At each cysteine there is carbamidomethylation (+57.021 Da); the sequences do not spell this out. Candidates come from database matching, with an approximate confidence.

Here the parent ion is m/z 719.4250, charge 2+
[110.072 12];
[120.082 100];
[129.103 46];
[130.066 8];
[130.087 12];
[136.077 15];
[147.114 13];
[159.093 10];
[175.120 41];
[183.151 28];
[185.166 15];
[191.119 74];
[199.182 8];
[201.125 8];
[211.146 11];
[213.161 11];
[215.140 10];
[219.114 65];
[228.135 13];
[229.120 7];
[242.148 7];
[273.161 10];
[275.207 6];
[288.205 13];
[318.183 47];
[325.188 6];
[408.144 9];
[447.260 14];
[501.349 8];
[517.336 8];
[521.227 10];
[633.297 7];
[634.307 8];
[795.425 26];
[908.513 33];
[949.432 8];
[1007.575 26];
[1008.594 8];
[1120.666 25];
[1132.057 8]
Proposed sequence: AFVLVLYDEIKK
Certainty: 50%
Not ruled out: AFVLVLYDELKK - 50%
The I/L forms fit the peaks equally well.
Measured neutral mass: 1436.835 Da
Ion assignments, assuming the first: 120.08 [imm(F)]; 129.10 [y1-H2O]; 130.09 [y1-NH3]; 136.08 [imm(Y)]; 147.11 [y1]; 185.17 [internal VL-CO]; 191.12 [a2]; 213.16 [internal VL]; 219.11 [b2]; 275.21 [y2]; 318.18 [b3]; 408.14 [internal YDE]; 517.34 [y4]; 521.23 [internal LYDE]; 795.43 [y6]; 908.51 [y7]; 1007.58 [y8]; 1120.67 [y9]

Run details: The sample originates from Homo sapiens. Fragmentation used: HCD.